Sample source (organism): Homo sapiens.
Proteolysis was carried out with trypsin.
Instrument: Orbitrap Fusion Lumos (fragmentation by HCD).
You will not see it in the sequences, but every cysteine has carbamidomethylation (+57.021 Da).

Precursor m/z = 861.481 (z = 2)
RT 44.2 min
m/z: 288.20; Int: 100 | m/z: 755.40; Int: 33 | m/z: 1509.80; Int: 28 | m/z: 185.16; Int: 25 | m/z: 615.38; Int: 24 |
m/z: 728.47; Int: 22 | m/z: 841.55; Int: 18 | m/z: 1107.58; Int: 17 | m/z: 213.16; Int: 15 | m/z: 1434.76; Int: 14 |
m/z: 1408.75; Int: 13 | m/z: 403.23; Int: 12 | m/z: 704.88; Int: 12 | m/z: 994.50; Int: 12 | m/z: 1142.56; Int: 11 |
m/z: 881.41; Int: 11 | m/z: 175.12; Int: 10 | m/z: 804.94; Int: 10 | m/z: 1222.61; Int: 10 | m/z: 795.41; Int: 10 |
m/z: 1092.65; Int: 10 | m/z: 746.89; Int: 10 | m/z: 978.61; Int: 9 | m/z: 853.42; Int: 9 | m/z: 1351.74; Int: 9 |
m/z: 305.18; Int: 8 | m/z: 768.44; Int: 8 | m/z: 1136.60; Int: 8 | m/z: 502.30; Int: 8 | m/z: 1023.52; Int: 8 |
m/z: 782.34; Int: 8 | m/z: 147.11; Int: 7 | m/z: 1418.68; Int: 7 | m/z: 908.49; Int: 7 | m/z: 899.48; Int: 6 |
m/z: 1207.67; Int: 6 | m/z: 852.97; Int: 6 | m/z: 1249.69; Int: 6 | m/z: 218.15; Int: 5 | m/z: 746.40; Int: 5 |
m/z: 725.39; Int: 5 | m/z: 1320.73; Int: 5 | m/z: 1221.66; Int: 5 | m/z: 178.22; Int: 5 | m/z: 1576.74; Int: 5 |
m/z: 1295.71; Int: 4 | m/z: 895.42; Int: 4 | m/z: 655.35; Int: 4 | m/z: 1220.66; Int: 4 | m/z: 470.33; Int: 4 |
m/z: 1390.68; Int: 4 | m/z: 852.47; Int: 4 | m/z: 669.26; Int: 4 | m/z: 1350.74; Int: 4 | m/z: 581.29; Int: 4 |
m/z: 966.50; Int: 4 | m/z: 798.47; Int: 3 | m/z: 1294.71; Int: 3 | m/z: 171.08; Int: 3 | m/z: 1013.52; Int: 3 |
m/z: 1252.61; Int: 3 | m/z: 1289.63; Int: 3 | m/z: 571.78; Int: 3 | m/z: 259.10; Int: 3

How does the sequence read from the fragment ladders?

The precursor is at m/z 861.481, its charge is 2+, and its neutral mass is 1720.947 Da.

From the C-terminus, the y series, with water plus one proton (19.018) as its origin:
y1 175.12: +156.10 = R
y2 288.20: +113.08 = L/I
y3 403.23: +115.03 = D
y4 502.30: +99.07 = V
y5 615.38: +113.08 = L/I
y6 728.47: +113.09 = L/I
y7 841.55: +113.08 = L/I
y8 978.61: +137.06 = H
y9 1092.65: +114.04 = N
y10 1207.67: +115.02 = D
y11 1294.71: +87.04 = S
y12 1351.74: +57.03 = G
y13 1408.75: +57.01 = G
y14 1509.80: +101.05 = T
Beyond the last y ion, up to the whole peptide (MH+): 212.15 = a gap, perhaps L/I + V

The b series goes from the N-terminus, and its starting value is a proton (1.007):
b2 213.16: +212.15 = a gap, perhaps L/I + V
b 881.41: +668.25 = residues left unassigned
b 994.50: +113.09 = L/I
b 1107.58: +113.08 = L/I
b 1220.66: +113.08 = L/I
b 1434.76: +214.10 = a gap, perhaps D + V
How far from the last b ion to MH+ minus water? 269.18 = a gap, perhaps L/I + R

From these steps alone: [212.15 Da]TGGSDNHLLLVDLR. L stands for leucine or isoleucine, which have the same mass.

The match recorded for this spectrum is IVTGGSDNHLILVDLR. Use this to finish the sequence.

IV accounts for the 212.15 gap (calc. 212.152).
Total: 1720.947 Da calculated, 1720.947 Da from the precursor.

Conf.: 0.99
Fragment ions: 175.12 is y1 | 185.16 is a2 | 213.16 is b2 | 288.20 is y2 | 403.23 is y3 | 502.30 is y4 | 615.38 is y5 | 704.88 is y13^2+ | 728.47 is y6 | 746.40 is y14-H2O^2+ | 746.89 is y14-NH3^2+ | 755.40 is y14^2+ | 804.94 is y15^2+ | 841.55 is y7 | 852.47 is p-H2O^2+ | 852.97 is p-NH3^2+ | 853.42 is a9 | 881.41 is b9 | 966.50 is a10 | 978.61 is y8 | 994.50 is b10 | 1092.65 is y9 | 1107.58 is b11 | 1207.67 is y10 | 1220.66 is b12 | 1221.66 is b12 iso1 | 1294.71 is y11 | 1295.71 is y11 iso1 | 1351.74 is y12 | 1408.75 is y13 | 1434.76 is b14 | 1509.80 is y14